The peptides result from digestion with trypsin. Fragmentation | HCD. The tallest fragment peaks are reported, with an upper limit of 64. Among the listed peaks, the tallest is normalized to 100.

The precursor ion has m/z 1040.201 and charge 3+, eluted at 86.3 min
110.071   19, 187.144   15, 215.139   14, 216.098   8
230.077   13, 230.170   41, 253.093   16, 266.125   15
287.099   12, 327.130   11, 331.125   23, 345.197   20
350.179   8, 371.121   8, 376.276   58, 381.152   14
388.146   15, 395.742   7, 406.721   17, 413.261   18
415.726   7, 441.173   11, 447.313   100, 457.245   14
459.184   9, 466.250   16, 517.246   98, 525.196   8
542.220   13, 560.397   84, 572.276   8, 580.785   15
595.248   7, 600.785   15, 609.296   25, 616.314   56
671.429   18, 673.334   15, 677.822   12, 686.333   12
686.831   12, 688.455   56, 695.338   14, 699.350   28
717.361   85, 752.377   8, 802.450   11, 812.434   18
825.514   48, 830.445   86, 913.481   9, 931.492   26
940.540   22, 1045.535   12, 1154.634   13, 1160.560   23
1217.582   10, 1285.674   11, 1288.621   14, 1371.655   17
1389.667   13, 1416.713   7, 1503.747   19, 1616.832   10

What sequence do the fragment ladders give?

The precursor's neutral mass is 3117.581 Da, given m/z 1040.201 and charge 3+.

The y-ion series, read from the C-terminus, with a start of 19.018 (water plus a proton):
y1 376.276: +357.258 = K(+229.16)
y2 447.313: +71.037 = A
y3 560.397: +113.084 = L/I
y4 688.455: +128.058 = Q
y5 825.514: +137.059 = H
y6 940.540: +115.026 = D
y8 1154.634: +214.094 = perhaps D + V (order unknown)
y9 1285.674: +131.040 = M
y10 1416.713: +131.039 = M
y11 1503.747: +87.034 = S
y12 1616.832: +113.085 = L/I
Remaining mass between the last y ion and MH+: 1501.76 = a gap, not read here

b series from the N-terminal end, starting value H+ (1.007):
b1 345.197: +344.190 = D with the terminal +229.16
b3 517.246: +172.049 = perhaps D + G (order unknown)
b4 616.314: +99.068 = V
b5 717.361: +101.047 = T
b6 830.445: +113.084 = L/I
b7 931.492: +101.047 = T
b8 1045.535: +114.043 = N
b9 1160.560: +115.025 = D
b10 1217.582: +57.022 = G
b11 1288.621: +71.039 = A
b12 1389.667: +101.046 = T

b 1389.667 plus y 1616.832 differs from the neutral mass plus two protons by 113.10 = L/I

Together the steps give [+229.1629]-D[172.049 Da]VTLTNDGATLLSMM[214.094 Da]DHQLAK[+229.1629], with each open stretch written as its mass. Any L could be I.

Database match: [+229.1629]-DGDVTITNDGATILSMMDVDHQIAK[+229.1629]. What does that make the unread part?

GD weighs 172.048, for the gap of 172.049.
DV weighs 214.095, for the gap of 214.094.
Total: 3117.573 Da calculated, 3117.581 Da from the precursor.

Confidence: 0.99
Peaks accounted for:
110.07 → immonium H
187.14 → TI-CO internal
215.14 → TI internal
216.10 → TN internal
230.08 → ND internal
230.17 → tag ion
253.09 → DH internal
266.13 → HQ internal
287.10 → NDG internal
331.13 → TND internal
345.20 → b1
376.28 → y1
381.15 → DHQ internal
388.15 → TNDG internal
413.26 → y5 2+
447.31 → y2
517.25 → b3
560.40 → y3
616.31 → b4
671.43 → y4-NH3
688.46 → y4
699.35 → b5-H2O
717.36 → b5
752.38 → y11 2+
802.45 → a6
812.43 → b6-H2O
825.51 → y5
830.45 → b6
913.48 → b7-H2O
931.49 → b7
940.54 → y6
1045.54 → b8
1154.63 → y8
1160.56 → b9
1217.58 → b10
1285.67 → y9
1288.62 → b11
1371.66 → b12-H2O
1389.67 → b12
1416.71 → y10
1503.75 → y11
1616.83 → y12